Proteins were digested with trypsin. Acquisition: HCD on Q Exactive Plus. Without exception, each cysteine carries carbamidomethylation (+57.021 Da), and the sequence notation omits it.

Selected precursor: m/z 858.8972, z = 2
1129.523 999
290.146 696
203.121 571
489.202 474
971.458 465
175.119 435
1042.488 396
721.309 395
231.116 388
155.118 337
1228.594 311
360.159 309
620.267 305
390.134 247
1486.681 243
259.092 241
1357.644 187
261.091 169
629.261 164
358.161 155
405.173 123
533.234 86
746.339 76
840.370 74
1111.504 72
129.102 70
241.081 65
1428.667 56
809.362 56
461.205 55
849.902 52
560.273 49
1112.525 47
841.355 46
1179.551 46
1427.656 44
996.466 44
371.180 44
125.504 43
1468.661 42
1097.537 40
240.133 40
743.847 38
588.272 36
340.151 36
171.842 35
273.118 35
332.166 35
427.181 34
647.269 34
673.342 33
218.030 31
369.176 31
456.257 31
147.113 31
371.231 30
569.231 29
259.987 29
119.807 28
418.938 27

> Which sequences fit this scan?
VMEEVSAIHTSQDDR
Confidence: 0.99

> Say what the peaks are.
1129.523 y10, 290.146 y2, 203.121 a2, 489.202 b4, 971.458 y8, 175.119 y1, 1042.488 y9, 721.309 y6, 231.116 b2, 1228.594 y11, 360.159 b3, 620.267 y5, 390.134 MEE internal, 1486.681 y13, 259.092 EE internal, 1357.644 y12, 261.091 ME internal, 358.161 EEV internal, 405.173 y3, 533.234 y4, 746.339 b7, 840.370 y7-H2O, 1111.504 y10-H2O, 241.081 EE-H2O internal, 1428.667 b13 isotope, 809.362 y14++, 461.205 a4, 849.902 precursor-H2O++, 560.273 a5, 841.355 y7-NH3, 1427.656 b13, 1468.661 y13-H2O, 1097.537 b10, 743.847 y13++, 588.272 b5, 340.151 EEV-H2O internal, 273.118 y2-NH3, 332.166 a3, 371.231 VSAI internal

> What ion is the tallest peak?
mz=1129.523; ion=y10; description=the last 10 residues (SAIHTSQDDR), charge 1+

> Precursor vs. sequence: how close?
Since the calculated m/z is 858.8965, the error works out to +0.8 ppm.